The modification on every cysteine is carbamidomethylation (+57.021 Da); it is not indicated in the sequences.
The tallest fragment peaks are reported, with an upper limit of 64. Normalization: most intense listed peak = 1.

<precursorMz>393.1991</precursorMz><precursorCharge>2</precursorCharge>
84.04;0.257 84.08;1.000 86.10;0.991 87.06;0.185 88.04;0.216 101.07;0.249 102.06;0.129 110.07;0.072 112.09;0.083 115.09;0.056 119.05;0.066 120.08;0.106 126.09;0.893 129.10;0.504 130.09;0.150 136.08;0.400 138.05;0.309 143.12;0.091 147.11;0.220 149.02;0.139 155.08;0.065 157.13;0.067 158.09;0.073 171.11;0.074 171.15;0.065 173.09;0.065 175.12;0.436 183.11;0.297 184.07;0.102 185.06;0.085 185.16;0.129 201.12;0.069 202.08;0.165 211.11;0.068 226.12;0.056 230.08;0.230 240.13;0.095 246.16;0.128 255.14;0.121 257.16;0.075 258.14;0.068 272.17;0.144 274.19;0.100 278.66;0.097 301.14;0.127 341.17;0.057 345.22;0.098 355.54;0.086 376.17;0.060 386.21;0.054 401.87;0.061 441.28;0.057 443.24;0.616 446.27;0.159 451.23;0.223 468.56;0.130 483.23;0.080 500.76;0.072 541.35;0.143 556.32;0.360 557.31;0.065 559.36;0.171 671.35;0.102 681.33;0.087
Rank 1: NDLGNPR [99%]
Modified residues: none; Elemental formula: C31H52N12O12; Monoisotopic mass: 784.3828 Da; Matched intensity: 33%; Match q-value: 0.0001; Observed mass: 784.384 Da
Ion assignments:
175.12,y_1 +R
272.17,y_2 +P
386.21,y_3 +N
443.24,y_4 +G
556.32,y_5 +L
278.66,y_5²⁺
671.35,y_6 +D
230.08,b_2 +ND
158.09,y_1-NH3
255.14,y_2-NH3
87.06,a_1
202.08,a_2
86.10,Imm-L/I
88.04,Imm-D
112.09,Imm-R-NH3

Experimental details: Species of origin: Homo sapiens. Experimental condition: material: liver tissue; extract: insoluble fraction (RIPA pellet re-extraction). The proteins were cleaved with trypsin. How were the spectra acquired? On Q Exactive Plus, using HCD.